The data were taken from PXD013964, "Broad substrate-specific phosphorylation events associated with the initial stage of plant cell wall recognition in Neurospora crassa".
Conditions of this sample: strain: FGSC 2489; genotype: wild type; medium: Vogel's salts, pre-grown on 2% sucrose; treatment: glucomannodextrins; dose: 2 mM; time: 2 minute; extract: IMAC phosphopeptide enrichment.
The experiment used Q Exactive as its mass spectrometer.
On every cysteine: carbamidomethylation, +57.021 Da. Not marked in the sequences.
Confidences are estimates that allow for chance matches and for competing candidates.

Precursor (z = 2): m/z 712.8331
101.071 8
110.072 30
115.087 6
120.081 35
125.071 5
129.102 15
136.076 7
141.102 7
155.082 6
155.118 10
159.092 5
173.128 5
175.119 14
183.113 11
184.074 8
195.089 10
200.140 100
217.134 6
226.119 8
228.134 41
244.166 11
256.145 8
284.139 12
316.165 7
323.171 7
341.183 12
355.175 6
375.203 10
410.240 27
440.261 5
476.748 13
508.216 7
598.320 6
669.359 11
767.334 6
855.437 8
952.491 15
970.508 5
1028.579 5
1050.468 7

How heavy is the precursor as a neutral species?
It is 1423.652 Da, since (m/z − 1.00728) × 2 gives that value.

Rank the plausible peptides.
NIFPWATSPS[+79.9663]PK
How sure: 0.95
Other candidates: nothing close

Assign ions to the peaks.
120.081 F immonium
129.102 y(1)-H2O
159.092 W immonium
200.140 a(2)
228.134 b(2)
244.166 y(2)
256.145 internal PW-CO
284.139 internal PW
355.175 internal PWA
375.203 b(3)
410.240 y(4)-H3PO4
476.748 y(9)-H3PO4++
508.216 y(4)
598.320 y(6)-H3PO4
669.359 y(7)-H3PO4
767.334 y(7)
855.437 y(8)-H3PO4
952.491 y(9)-H3PO4
1050.468 y(9)

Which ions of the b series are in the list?
b2 and b3.

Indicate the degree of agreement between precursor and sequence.
Calculation gives m/z 712.8341, hence an error of -1.5 ppm.

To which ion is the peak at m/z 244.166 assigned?
That peak, m/z 244.166, is y(2): the last 2 residues (PK), charge 1+.

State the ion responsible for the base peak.
m/z 200.140 = a(2); the first 2 residues (NI), charge 1+, minus CO.